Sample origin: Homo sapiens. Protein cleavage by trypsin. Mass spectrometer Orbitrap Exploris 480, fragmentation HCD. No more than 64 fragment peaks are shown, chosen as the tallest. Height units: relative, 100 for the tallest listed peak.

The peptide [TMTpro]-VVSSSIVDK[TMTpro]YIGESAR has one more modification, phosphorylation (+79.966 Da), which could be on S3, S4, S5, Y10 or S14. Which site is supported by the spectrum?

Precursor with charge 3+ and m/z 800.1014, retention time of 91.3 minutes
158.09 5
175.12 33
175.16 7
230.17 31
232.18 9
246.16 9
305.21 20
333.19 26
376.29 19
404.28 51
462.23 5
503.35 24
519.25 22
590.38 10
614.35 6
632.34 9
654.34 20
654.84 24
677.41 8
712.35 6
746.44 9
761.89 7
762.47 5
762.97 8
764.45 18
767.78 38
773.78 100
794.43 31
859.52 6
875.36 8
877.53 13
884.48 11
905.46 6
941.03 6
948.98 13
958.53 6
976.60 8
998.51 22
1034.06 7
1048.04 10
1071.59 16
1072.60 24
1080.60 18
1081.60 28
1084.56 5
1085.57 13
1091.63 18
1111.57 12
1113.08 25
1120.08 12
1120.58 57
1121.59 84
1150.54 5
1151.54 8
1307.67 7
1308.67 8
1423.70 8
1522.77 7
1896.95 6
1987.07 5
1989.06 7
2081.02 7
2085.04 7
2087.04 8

Y10, not S14, is consistent with y(3) at 333.19, y(5) at 519.25 and y(6) at 632.34. Modification at Y10 explains y(8)++ at 654.34, b(5) at 764.45 and b(8) at 1091.63; modification at S5 does not. The observation of y(8)++ at 654.34, b(5) at 764.45 and b(8) at 1091.63 is consistent with Y10 and inconsistent with S4. The position is Y10, as in [TMTpro]-VVSSSIVDK[TMTpro]Y[Phospho]IGESAR.

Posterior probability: 0.99
Assignments:
ion	m/z
y(1)-NH3	158.09
y(1)	175.12
y(2)	246.16
cleaved tag	305.21
y(3)	333.19
a(1)	376.29
b(1)	404.28
y(4)	462.23
b(2)	503.35
y(5)	519.25
b(3)	590.38
y(6)	632.34
y(8)++	654.34
y(8)++ 13C	654.84
b(4)	677.41
b(5)-H2O	746.44
b(9)++	762.47
b(9)++ 13C	762.97
b(5)	764.45
precursor-NH3+++	794.43
b(6)-H2O	859.52
y(7)	875.36
b(6)	877.53
b(7)	976.60
b(8)	1091.63
y(8)	1307.67
y(8) 13C	1308.67